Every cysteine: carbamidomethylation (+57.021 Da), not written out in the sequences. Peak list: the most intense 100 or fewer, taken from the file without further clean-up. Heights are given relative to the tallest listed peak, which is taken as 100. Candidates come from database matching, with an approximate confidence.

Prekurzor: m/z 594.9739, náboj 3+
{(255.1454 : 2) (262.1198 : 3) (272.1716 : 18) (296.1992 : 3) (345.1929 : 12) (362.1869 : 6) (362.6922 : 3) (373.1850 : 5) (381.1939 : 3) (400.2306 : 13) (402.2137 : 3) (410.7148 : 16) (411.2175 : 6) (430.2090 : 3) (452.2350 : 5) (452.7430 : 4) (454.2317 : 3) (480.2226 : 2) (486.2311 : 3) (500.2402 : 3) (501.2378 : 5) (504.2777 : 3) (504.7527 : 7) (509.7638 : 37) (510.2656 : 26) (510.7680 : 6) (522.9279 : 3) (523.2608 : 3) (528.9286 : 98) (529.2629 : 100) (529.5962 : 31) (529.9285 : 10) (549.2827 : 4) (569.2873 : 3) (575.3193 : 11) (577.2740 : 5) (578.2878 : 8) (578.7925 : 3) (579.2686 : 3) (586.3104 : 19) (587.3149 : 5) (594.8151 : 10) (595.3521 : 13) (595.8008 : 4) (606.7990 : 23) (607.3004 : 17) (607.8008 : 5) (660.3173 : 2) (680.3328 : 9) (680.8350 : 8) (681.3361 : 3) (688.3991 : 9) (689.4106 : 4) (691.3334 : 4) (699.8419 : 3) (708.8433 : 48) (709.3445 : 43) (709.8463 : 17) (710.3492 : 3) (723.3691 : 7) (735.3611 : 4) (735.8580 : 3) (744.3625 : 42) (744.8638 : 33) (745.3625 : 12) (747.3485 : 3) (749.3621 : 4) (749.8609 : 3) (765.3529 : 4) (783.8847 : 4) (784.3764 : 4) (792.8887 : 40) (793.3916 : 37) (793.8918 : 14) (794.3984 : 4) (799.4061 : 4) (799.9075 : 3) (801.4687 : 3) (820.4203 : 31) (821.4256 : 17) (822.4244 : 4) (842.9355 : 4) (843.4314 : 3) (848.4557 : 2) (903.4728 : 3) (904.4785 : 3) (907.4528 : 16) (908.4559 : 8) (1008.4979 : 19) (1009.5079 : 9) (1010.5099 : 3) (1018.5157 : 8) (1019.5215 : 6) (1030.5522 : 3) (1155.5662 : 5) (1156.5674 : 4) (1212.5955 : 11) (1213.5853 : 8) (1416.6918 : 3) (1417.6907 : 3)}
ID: VVPAGFGFTSPHWQPR - 0.99
Mods: none
Calculated mass: 1781.9002 Da
Explained intensity: 78%
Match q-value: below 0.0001
Explained peaks: 272.1716 [y2], 400.2306 [y3], 586.3104 [y4], 723.3691 [y5], 362.1869 [y5^2+], 820.4203 [y6], 410.7148 [y6^2+], 907.4528 [y7], 454.2317 [y7^2+], 1008.4979 [y8], 504.7527 [y8^2+], 1155.5662 [y9], 578.2878 [y9^2+], 1212.5955 [y10], 606.7990 [y10^2+], 680.3328 [y11^2+], 1416.6918 [y12], 708.8433 [y12^2+], 744.3625 [y13^2+], 792.8887 [y14^2+], 528.9286 [y14^3+], 296.1992 [b3], 255.1454 [y2-NH3], 569.2873 [y4-NH3], 699.8419 [y12-H2O^2+], 735.3611 [y13-H2O^2+], 783.8847 [y14-H2O^2+], 784.3764 [y14-NH3^2+], 262.1198 [GFG internal], 373.1850 [PAGF internal], 430.2090 [PAGFG internal], 577.2740 [PAGFGF internal], 362.6922 [y5^2+ isotope], 411.2175 [y6^2+ isotope], 529.2629 [y14^3+ isotope], 529.5962 [y14^3+ 2nd isotope], 529.9285 [y14^3+ 3rd isotope], 578.7925 [y9^2+ isotope], 587.3149 [y4 isotope], 607.3004 [y10^2+ isotope], 607.8008 [y10^2+ 2nd isotope], 680.8350 [y11^2+ isotope], 681.3361 [y11^2+ 2nd isotope], 709.3445 [y12^2+ isotope], 709.8463 [y12^2+ 2nd isotope], 710.3492 [y12^2+ 3rd isotope], 735.8580 [y13-H2O^2+ isotope], 744.8638 [y13^2+ isotope], 745.3625 [y13^2+ 2nd isotope], 793.3916 [y14^2+ isotope], 793.8918 [y14^2+ 2nd isotope], 794.3984 [y14^2+ 3rd isotope], 821.4256 [y6 isotope], 822.4244 [y6 2nd isotope], 908.4559 [y7 isotope], 1009.5079 [y8 isotope], 1010.5099 [y8 2nd isotope], 1156.5674 [y9 isotope], 1417.6907 [y12 isotope]

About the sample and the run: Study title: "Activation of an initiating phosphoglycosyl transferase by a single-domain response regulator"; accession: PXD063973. The sample derives from Myxococcus xanthus DK 1622. Recorded for this sample: strain: DK1622 background; material: cells. Proteins were subjected to digestion with trypsin. Instrument = Orbitrap Exploris 480; fragmentation = HCD.